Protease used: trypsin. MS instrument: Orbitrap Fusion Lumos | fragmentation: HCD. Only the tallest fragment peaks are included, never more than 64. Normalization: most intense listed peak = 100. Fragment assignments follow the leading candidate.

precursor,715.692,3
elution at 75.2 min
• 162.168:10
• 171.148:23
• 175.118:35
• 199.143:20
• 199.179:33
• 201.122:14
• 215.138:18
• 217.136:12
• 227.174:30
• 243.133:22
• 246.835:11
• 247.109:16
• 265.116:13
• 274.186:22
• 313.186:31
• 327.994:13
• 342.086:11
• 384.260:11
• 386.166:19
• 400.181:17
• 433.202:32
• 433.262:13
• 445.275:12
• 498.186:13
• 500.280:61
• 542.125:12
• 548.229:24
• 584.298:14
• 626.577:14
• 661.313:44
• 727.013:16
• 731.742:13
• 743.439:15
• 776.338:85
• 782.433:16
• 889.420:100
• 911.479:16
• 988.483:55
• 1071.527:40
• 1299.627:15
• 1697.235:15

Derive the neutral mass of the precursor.
2144.054 Da, where the mass equals 3 times (m/z − 1.00728).

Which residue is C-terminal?
Arginine (R)

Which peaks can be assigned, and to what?
171.148 is a2, 175.118 is y1, 199.143 is b2, 247.109 is int(VM(+15.99)), 313.186 is b3, 386.166 is int(NVGD), 433.202 is y3, 548.229 is y4, 584.298 is b6, 661.313 is y5, 776.338 is y6, 782.433 is b8, 889.420 is y7, 911.479 is b9, 988.483 is y8, 1071.527 is y9-CH4SO, 1299.627 is y11-CH4SO

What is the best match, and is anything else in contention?
VVNVGDVVEVM(+15.99)VLDIDEER 99%

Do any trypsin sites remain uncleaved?
No missed cleavages.

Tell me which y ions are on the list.
y1, y3, y4, y5, y6, y7 and y8.

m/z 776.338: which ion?
m/z 776.338 represents y6, namely the last 6 residues (DIDEER), charge 1+.